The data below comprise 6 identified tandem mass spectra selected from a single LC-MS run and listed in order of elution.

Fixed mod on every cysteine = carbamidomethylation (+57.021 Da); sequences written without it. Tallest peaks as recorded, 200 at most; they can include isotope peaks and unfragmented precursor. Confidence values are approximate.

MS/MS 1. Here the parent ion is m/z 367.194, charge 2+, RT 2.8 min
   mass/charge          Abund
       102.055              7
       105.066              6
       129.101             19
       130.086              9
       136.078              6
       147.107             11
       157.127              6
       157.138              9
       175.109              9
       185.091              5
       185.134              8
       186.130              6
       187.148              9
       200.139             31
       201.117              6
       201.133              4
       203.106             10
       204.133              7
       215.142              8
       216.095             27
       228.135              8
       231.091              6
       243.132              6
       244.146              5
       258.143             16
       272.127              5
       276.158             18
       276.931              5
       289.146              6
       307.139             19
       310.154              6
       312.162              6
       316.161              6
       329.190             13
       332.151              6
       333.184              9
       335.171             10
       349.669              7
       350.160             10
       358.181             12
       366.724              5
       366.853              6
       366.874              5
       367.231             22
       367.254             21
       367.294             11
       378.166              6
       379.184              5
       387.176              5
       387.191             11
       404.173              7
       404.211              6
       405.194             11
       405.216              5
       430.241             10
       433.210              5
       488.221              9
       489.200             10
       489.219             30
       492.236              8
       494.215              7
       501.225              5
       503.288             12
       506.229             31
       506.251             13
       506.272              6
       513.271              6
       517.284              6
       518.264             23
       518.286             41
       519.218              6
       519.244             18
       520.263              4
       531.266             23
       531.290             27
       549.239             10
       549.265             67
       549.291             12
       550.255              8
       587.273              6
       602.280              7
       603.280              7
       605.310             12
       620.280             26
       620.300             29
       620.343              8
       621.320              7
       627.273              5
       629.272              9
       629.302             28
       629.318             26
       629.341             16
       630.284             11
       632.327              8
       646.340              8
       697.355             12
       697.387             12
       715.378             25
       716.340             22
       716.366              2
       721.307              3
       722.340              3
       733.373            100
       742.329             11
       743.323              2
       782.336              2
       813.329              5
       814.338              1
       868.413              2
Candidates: {"TTTTPGR": 0.90}
Theoretical neutral mass: 732.3766 Da; Matched intensity: 11%; Bonds covered: 4 of 6; From protein: High mobility group protein HMG-I/HMG-Y (HMGA1, P17096); Species: Homo sapiens; Neutral mass: 732.373 Da
Fragment annotation: a2 175.109 | b2-18 185.091 | b2 203.106 | a3 276.158 | y3-17 312.162 | y3 329.190 | precursor-18^2+ 358.181 | b4-18 387.191 | b4 405.194 | y4 430.241 | y5-18 513.271 | y5 531.290 | y6 632.327

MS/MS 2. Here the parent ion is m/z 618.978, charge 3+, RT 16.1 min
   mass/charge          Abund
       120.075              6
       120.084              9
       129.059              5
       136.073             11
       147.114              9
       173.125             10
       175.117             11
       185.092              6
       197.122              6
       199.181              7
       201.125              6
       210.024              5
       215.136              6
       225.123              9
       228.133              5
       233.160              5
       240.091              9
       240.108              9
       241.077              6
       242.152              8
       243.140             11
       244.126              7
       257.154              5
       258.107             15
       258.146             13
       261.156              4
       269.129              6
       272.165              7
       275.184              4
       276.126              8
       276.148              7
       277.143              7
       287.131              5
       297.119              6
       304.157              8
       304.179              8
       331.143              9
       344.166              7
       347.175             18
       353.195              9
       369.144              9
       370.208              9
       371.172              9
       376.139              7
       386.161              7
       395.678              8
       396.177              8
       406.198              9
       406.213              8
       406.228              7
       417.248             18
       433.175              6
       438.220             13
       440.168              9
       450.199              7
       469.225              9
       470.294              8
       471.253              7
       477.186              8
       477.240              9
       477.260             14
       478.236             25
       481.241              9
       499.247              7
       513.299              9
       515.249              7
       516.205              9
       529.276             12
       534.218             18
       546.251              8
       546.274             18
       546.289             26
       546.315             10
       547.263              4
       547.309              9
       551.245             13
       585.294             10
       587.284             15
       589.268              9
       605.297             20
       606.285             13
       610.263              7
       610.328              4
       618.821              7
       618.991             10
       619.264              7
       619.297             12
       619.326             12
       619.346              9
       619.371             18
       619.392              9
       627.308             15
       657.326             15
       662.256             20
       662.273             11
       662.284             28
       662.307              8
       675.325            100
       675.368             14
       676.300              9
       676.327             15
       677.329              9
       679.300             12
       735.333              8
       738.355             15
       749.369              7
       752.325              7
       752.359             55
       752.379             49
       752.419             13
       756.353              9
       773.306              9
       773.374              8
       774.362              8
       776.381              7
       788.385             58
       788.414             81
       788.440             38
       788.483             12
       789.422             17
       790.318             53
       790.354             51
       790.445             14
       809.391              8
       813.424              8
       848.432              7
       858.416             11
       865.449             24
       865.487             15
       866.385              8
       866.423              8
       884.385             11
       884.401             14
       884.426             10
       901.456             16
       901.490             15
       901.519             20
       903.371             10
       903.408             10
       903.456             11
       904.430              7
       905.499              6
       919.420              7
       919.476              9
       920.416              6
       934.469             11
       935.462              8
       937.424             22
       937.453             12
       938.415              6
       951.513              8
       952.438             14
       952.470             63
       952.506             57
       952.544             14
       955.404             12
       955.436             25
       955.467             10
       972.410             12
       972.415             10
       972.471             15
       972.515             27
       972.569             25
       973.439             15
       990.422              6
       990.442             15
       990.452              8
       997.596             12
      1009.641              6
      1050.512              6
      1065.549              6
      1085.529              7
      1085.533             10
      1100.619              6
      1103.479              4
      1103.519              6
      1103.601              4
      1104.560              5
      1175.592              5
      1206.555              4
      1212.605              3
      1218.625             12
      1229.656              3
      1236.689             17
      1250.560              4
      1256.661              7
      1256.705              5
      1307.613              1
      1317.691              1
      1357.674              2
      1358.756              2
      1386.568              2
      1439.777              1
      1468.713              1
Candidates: {"DPYTGQQISLFQAMQK": 0.99}
Theoretical neutral mass: 1853.8982 Da; Matched intensity: 17%; Bonds covered: 11 of 15; Neutral mass: 1853.912 Da
Fragment annotation: imm. Y 136.073 | y1 147.114 | a2 185.092 | y2-17 258.146 | y3 406.213 | b4 477.186 | y4 477.240 | b5-18 516.205 | b5 534.218 | y5 605.297 | b6 662.273 | y6-17 735.333 | y6 752.379 | b7-17 773.306 | b7 790.318 | y7-17 848.432 | y7 865.449 | b8 903.408 | y8-18 934.469 | y8 952.506 | b9-18 972.415 | b9-17 973.439 | b9 990.442 | y9 1065.549 | b10-18 1085.533 | b10 1103.519 | y10-18 1175.592

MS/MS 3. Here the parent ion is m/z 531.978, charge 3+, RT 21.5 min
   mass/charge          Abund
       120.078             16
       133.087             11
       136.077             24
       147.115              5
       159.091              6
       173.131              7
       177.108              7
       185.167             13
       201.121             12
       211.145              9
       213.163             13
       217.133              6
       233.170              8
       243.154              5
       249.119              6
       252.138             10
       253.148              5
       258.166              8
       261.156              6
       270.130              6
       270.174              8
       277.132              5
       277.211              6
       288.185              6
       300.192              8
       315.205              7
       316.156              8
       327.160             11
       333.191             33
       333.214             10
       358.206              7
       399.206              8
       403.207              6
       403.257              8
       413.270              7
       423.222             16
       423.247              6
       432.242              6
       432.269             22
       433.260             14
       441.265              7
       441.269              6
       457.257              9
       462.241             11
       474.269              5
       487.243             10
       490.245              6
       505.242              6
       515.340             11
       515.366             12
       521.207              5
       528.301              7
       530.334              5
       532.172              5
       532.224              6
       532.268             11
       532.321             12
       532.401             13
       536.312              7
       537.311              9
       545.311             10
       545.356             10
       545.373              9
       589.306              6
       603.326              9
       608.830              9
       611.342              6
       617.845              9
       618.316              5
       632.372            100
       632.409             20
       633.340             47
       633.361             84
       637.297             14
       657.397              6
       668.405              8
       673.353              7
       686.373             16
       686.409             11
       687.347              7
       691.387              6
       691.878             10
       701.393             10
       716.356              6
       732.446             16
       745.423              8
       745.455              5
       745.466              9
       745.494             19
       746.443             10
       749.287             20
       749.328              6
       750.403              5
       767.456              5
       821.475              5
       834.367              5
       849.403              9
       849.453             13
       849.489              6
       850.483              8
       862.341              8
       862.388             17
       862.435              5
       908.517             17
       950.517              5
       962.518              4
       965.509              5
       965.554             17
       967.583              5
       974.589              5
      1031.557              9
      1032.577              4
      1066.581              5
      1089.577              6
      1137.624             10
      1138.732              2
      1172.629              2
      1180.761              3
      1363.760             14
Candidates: {"VLFPATGYLSIVWK": 0.99}
Theoretical neutral mass: 1592.8967 Da; Matched intensity: 30%; Bonds covered: 12 of 13; From protein: Fatty acid synthase (FASN, P49327); Species: Homo sapiens; Neutral mass: 1592.912 Da
Fragment annotation: imm. F 120.078 | imm. Y 136.077 | y1 147.115 | imm. W 159.091 | a2 185.167 | b2 213.163 | internal SIV 300.192 | y2 333.191 | y3 432.269 | y8-18^2+ 474.269 | y4 545.356 | y11-18^2+ 608.830 | y11^2+ 617.845 | y5 632.372 | y12^2+ 691.387 | y6 745.466 | b8 849.453 | y7 908.517 | y8 965.554 | b10-18 1031.557 | y9 1066.581 | y10 1137.624 | y12-18 1363.760

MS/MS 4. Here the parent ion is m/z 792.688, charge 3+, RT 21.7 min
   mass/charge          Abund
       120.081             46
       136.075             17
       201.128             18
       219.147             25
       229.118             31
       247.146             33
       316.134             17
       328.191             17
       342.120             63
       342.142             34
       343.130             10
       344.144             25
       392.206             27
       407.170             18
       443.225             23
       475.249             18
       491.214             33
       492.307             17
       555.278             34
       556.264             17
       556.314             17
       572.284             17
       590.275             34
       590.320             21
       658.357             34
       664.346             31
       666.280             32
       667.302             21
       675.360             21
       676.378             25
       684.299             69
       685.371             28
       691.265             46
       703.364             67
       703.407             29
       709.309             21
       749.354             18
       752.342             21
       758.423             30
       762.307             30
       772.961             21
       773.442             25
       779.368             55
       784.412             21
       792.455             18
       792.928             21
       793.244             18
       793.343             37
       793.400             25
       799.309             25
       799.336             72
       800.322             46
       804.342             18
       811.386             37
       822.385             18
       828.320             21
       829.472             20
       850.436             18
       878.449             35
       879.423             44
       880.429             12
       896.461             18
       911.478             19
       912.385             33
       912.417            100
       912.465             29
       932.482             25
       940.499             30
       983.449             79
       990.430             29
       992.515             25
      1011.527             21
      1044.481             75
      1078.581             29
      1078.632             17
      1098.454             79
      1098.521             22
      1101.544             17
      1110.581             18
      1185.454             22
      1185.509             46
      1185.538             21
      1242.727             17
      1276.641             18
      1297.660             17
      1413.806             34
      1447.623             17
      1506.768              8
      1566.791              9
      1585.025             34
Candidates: {"VFLDDLPEDFSDALDEYNMK": 0.99}
Theoretical neutral mass: 2375.0515 Da; Matched intensity: 33%; Bonds covered: 12 of 19; From protein: Probable ATP-dependent RNA helicase DDX60 (DDX60, Q8IY21); Species: Homo sapiens; Neutral mass: 2375.042 Da
Fragment annotation: imm. F 120.081 | imm. Y 136.075 | a2 219.147 | b2 247.146 | internal LDD 344.144 | b4 475.249 | internal FLDD 491.214 | b5 590.275 | y5-18 666.280 | y5 684.299 | b6 703.364 | y6 799.336 | y7 912.417 | y8 983.449 | b9 1044.481 | y9 1098.454 | y10 1185.509 | y12 1447.623

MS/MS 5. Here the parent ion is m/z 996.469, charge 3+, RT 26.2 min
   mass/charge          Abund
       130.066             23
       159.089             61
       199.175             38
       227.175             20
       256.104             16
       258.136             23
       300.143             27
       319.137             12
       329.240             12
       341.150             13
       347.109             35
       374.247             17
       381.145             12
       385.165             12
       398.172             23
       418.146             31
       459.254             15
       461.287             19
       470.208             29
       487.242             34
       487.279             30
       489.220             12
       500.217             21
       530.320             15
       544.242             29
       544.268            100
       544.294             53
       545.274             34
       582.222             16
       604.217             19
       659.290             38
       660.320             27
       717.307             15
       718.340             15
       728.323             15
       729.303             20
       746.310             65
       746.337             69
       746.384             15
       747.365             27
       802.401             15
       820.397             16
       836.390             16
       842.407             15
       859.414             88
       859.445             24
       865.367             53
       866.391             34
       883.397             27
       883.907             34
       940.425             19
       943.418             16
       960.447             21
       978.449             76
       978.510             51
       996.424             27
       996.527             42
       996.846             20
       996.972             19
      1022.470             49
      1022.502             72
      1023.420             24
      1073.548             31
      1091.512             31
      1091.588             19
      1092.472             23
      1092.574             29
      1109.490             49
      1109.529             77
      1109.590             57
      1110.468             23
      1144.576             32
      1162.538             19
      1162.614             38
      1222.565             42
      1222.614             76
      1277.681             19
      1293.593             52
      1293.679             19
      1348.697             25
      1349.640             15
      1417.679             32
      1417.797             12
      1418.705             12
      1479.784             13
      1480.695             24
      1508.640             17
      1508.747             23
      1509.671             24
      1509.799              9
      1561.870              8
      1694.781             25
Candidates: {"LLFSSDSDLLADACWALSYLSDGPNEK": 0.90}
Theoretical neutral mass: 2986.3906 Da; Matched intensity: 34%; Bonds covered: 12 of 26; From protein: Importin subunit alpha-7 (KPNA6, O60684); Species: Homo sapiens; Neutral mass: 2986.385 Da
Fragment annotation: y2-17^2+ 130.066 | imm. W 159.089 | b2 227.175 | b3 374.247 | y4 487.242 | y5 544.268 | y5 isotope 545.274 | y6 659.290 | y7-18 728.323 | y7-17 729.303 | y7 746.337 | y8-17 842.407 | y8 859.414 | y17-17^2+ 940.425 | y9 1022.470 | b10-18 1073.548 | y10-18 1091.512 | y10-17 1092.472 | y10 1109.529 | b11-18 1144.576 | b11 1162.614 | y11 1222.614 | b15 1694.781

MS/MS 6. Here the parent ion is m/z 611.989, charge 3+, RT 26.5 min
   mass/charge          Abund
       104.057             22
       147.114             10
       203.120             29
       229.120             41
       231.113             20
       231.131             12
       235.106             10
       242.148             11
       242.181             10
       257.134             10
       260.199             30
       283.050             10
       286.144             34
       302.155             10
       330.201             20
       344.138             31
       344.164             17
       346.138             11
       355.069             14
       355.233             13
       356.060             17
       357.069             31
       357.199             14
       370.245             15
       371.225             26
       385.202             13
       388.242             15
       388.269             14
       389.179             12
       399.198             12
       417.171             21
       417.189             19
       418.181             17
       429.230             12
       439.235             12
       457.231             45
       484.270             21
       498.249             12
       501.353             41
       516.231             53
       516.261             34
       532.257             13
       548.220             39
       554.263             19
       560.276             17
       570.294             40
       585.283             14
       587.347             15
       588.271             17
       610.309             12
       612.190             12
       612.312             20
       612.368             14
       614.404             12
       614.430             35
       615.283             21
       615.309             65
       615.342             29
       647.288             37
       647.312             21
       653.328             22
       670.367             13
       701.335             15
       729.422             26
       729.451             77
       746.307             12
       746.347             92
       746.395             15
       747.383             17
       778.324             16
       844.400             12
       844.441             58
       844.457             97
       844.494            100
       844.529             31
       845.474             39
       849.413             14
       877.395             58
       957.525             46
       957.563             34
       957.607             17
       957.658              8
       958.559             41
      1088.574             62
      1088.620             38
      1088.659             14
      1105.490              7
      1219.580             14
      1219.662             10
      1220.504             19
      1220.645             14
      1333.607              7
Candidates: {"MVVDAVMMLDDLLQLK": 0.99}
Theoretical neutral mass: 1832.9450 Da; Matched intensity: 29%; Bonds covered: 9 of 15; From protein: T-complex protein 1 subunit eta (CCT7, Q99832); Species: Homo sapiens; Neutral mass: 1832.945 Da
Fragment annotation: y1 147.114 | a2 203.120 | b2 231.113 | y2 260.199 | internal AVM 302.155 | internal LLQ 355.233 | y3-18 370.245 | y3-17 371.225 | internal LDDL 457.231 | y5 614.430 | b6 615.309 | y6 729.451 | b7 746.347 | b8 877.395 | y8 957.563 | y8 isotope 958.559 | y9 1088.620 | b10 1105.490 | y10 1219.662 | b12 1333.607

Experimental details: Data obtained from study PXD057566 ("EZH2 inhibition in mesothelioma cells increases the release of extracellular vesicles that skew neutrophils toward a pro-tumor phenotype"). Sample organism: Homo sapiens. Recorded for this sample: strain: MSTO-211H; health: malignant pleural mesothelioma; material: spheroid cell lysate; treatment: EPZ-6438 (tazemetostat); dose: 10 µM; time: 72 h; setting: multicellular spheroids; method: micro-LC C18, TripleTOF 5600+, positive mode. enzyme=trypsin.